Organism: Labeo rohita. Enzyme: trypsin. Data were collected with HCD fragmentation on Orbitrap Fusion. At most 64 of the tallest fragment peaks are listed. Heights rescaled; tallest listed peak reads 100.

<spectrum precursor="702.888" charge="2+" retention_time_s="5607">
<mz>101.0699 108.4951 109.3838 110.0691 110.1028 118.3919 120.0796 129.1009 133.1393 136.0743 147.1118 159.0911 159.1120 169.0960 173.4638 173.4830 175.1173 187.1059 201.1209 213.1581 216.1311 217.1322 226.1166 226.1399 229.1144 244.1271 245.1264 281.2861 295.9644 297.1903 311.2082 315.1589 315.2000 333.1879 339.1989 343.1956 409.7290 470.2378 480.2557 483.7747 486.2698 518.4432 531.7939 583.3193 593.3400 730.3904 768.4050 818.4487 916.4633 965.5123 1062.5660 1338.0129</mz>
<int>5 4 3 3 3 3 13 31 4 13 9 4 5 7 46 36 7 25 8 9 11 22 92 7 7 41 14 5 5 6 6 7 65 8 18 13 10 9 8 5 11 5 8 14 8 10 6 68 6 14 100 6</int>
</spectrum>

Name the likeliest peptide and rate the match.
VSGVPFPQIFWK, secure

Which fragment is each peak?
101.0699 imm Q | 120.0796 imm F | 129.1009 y(1)-H2O | 147.1118 y(1) | 159.0911 imm W | 159.1120 a(2) | 169.0960 b(2)-H2O | 187.1059 b(2) | 216.1311 a(3) | 217.1322 int. PF-CO | 226.1166 b(3)-H2O | 244.1271 b(3) | 245.1264 int. PF | 315.2000 a(4) | 333.1879 y(2) | 339.1989 int. PQI | 343.1956 b(4) | 409.7290 y(6)++ | 470.2378 int. PFPQ | 480.2557 y(3) | 486.2698 int. FPQI | 531.7939 y(8)++ | 583.3193 int. PFPQI | 593.3400 y(4) | 730.3904 int. PFPQIF | 818.4487 y(6) | 965.5123 y(7) | 1062.5660 y(8)

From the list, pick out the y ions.
y1, y2, y3, y4, y6, y7 and y8.